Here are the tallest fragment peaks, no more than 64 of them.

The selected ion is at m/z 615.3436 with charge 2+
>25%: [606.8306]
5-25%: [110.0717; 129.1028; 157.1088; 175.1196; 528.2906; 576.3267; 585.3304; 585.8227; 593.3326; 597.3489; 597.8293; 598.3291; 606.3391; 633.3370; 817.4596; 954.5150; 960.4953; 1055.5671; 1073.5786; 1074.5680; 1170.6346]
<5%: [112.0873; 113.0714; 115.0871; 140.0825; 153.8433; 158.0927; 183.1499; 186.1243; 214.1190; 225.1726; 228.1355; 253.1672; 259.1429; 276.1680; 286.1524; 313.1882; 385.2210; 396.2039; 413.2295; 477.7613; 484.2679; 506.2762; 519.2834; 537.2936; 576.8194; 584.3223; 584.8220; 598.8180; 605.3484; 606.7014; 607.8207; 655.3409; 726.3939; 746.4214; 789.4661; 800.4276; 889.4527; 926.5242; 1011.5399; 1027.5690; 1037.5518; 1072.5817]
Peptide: RLAYEIAHTR [very high]
Modified residues: none | Molecular formula: C54H88N18O15 | Theoretical neutral mass: 1228.6677 Da | Precursor mass error: +4.1 ppm | Intensity explained: 68% | Bonds covered: 9 of 9 | Order not shown by the fragments: none
Ion assignments: 606.8306 p-NH3++, 175.1196 y1, 1073.5786 y9, 606.3391 p-H2O++, 597.3489 y5, 960.4953 y8, 817.4596 b7, 110.0717 imm. H, 157.1088 y1-H2O, 1055.5671 b9, 633.3370 b5, 528.2906 b9++, 954.5150 b8, 112.0873 imm. R-NH3, 889.4527 y7, 477.7613 b8++, 537.2936 y9++, 396.2039 y3-NH3, 1027.5690 a9, 746.4214 b6, 484.2679 y4, 789.4661 a7, 726.3939 y6, 276.1680 y2, 1037.5518 b9-H2O, 259.1429 y2-NH3, 253.1672 b2-NH3, 519.2834 b9-H2O++, 413.2295 y3, 158.0927 y1-NH3, 926.5242 a8, 800.4276 b7-NH3

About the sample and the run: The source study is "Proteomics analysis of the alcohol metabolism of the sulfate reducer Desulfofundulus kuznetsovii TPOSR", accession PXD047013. The biological source of the sample is Desulfofundulus sp. TPOSR. Sample details: strain: TPOSR (DSM 110707); genome: GCF_011393055.1; material: cells; treatment: lactate (20 mM) as electron donor; time: mid-exponential phase. Cleavage enzyme: trypsin. Instrument: Orbitrap Exploris 480, HCD.